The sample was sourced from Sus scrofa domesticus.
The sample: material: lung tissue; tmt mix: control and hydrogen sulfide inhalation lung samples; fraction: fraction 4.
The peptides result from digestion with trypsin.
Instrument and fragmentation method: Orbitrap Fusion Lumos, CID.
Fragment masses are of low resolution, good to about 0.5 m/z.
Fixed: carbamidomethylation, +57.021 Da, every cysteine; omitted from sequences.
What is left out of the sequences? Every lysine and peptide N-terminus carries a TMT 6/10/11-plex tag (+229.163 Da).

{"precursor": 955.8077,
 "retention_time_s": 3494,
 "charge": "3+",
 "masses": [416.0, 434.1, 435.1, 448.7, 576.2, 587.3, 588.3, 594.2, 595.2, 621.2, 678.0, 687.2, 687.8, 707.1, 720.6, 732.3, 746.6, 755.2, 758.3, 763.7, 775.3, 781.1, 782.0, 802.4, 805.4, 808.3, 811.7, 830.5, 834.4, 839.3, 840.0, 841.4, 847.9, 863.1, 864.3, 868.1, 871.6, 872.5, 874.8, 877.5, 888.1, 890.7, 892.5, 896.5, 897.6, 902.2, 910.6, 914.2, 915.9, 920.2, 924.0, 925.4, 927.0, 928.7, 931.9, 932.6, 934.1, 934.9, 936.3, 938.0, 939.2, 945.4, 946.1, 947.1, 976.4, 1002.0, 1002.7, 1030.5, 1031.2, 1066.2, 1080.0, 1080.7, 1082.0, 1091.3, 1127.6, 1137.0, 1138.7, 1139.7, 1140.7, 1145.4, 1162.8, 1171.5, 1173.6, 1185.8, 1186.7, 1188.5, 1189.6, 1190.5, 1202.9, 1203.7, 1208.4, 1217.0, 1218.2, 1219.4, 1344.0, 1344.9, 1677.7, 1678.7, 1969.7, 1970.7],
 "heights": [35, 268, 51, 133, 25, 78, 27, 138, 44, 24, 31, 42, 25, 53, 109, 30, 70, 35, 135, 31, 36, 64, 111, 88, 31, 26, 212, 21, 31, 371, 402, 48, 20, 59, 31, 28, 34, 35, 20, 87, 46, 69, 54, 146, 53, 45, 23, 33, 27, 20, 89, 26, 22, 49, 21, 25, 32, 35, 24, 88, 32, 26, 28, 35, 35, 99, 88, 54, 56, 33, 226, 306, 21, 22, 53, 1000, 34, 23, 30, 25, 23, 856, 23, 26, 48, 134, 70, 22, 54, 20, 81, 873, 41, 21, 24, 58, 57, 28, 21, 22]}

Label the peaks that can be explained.
434.1 (y4), 435.1 (y4 M+1), 448.7 (b4^2), 576.2 (y5-H2O), 587.3 (b1), 588.3 (b1 M+1), 594.2 (y5), 595.2 (y5 M+1), 707.1 (y6), 720.6 (b17^3), 758.3 (b18^3), 782.0 (b11^2), 811.7 (b19^3), 839.3 (b12^2), 877.5 (b21^3), 888.1 (b13^2), 896.5 (b4), 897.6 (b4 M+1), 976.4 (y9), 1002.0 (b15^2), 1030.5 (b16^2), 1080.0 (b17^2), 1137.0 (b18^2), 1171.5 (y11-NH3), 1188.5 (y11), 1189.6 (y11 M+1), 1217.0 (b19^2), 1677.7 (b12), 1678.7 (b12 M+1)

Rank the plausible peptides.
KPPDAGGCLHADPDLGVLCPTGC
How sure: 0.99

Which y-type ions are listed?
y4, y5, y6, y9 and y11.

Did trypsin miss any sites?
Missed cleavages: none.

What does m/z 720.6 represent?
m/z 720.6 is b17^3: the first 17 residues (KPPDAGGCLHADPDLGV), charge 3+.